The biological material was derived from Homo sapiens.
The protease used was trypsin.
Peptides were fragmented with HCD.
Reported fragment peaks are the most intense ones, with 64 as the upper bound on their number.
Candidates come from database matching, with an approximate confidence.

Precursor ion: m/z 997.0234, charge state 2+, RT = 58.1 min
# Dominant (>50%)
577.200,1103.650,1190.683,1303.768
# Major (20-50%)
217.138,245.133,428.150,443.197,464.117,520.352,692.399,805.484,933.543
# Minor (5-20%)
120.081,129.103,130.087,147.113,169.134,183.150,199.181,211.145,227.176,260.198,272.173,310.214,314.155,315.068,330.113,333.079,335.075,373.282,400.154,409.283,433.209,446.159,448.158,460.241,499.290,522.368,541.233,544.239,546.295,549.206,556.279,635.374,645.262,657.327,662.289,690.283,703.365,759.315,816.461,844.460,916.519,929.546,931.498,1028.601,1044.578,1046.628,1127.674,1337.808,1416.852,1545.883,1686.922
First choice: (carb)-IMC(cam)EILSGLQLGDFLIK (very likely, 90%)
Molecular formula: C89H149N21O26S2 | Intensity explained: 49% | Backbone bonds with an ion: 14 of 16 | Species: Homo sapiens | Observed mass: 1992.032 Da | Residues whose order the peaks leave open: I1-C3
Annotation: {"120.081": "imm. F", "129.103": "a1", "130.087": "y1-17", "147.113": "y1", "199.181": "int(IL-28)", "227.176": "int(IL)", "260.198": "y2", "373.282": "y3", "433.209": "int(LGDF)", "520.352": "y4", "635.374": "y5", "692.399": "y6", "805.484": "y7", "844.460": "y15-18^2+", "916.519": "y8-17", "933.543": "y8", "1046.628": "y9", "1103.650": "y10", "1190.683": "y11", "1303.768": "y12", "1416.852": "y13", "1545.883": "y14"}